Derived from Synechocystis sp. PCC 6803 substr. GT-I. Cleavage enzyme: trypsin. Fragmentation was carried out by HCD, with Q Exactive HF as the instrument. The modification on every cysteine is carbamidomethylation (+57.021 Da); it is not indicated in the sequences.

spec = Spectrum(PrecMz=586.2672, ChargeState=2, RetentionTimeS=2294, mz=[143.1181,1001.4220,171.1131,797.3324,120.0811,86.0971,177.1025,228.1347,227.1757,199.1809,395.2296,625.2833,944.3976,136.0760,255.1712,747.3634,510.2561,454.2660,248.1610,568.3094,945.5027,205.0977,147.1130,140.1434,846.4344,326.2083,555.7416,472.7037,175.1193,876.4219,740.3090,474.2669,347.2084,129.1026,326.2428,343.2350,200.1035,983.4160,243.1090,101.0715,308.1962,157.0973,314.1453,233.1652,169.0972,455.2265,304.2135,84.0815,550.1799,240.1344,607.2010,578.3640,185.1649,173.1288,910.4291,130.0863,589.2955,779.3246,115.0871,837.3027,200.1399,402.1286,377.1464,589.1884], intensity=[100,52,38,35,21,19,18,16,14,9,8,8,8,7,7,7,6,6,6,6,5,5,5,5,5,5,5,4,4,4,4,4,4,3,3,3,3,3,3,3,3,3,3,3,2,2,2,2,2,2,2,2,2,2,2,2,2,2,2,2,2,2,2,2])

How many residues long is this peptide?
The peptide is 11 residues long.

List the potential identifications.
AVGFGDDDFTK
Posterior probability: 99%
Alternatives: n/a

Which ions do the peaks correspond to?
  84.08 immonium K-NH3
  120.08 immonium F
  129.10 y1-H2O+
  130.09 y1-NH3+
  143.12 a2+
  147.11 y1+
  157.10 VG internal
  171.11 b2+
  177.10 GF-CO internal
  200.14 a3+
  205.10 GF internal
  228.13 b3+
  248.16 y2+
  377.15 GFGD internal
  395.23 y3+
  472.70 y8++
  510.26 y4+
  625.28 y5+
  740.31 y6+
  779.32 y7-H2O+
  797.33 y7+
  944.40 y8+
  983.42 y9-H2O+
  1001.42 y9+